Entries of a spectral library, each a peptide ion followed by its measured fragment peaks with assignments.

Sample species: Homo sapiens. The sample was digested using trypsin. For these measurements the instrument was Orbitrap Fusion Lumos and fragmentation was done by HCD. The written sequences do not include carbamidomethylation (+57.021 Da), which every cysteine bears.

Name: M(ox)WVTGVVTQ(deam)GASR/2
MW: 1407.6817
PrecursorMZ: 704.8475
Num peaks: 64
120.081 5
129.102 4
130.065 7
136.076 2
147.113 3
171.077 3
175.054 4
175.119 8 y1
187.071 2 int. Q(deam)G
201.124 2 int. VT
212.103 2
240.135 2 int. VTG-H2O
242.129 7
258.145 2 int. VTG
270.124 6 b2-CH4SO
286.122 3
296.139 2
304.132 6
306.127 37 a2
316.111 3 b2-H2O
332.125 4
334.122 41 b2
341.198 2
369.193 9 b3-CH4SO
390.210 8 y4
405.199 2 a3
411.236 5
428.262 2
433.191 48 b3
445.209 4
470.241 2 b4-CH4SO
516.227 3 b4-H2O
519.253 5 y5
534.239 5 b4
547.294 2
568.270 2
568.602 3
573.248 2 b5-H2O
575.331 6
588.198 2
591.261 3 b5
611.317 7
620.301 17 y6
626.331 2 b6-CH4SO
628.305 3
662.335 2 a6
672.850 7 p-CH4SO(2+)
686.367 4
690.329 3 b6
695.846 3 p-H2O(2+)
719.370 30 y7
727.800 2
818.439 9 y8
838.446 3
875.460 41 y9
895.465 6
958.496 2 y10-H2O
975.527 2
976.507 100 y10
996.534 2
1057.569 2 y11-H2O
1075.576 45 y11
1261.657 3 y12
1271.643 3
Chance of being right: 0.98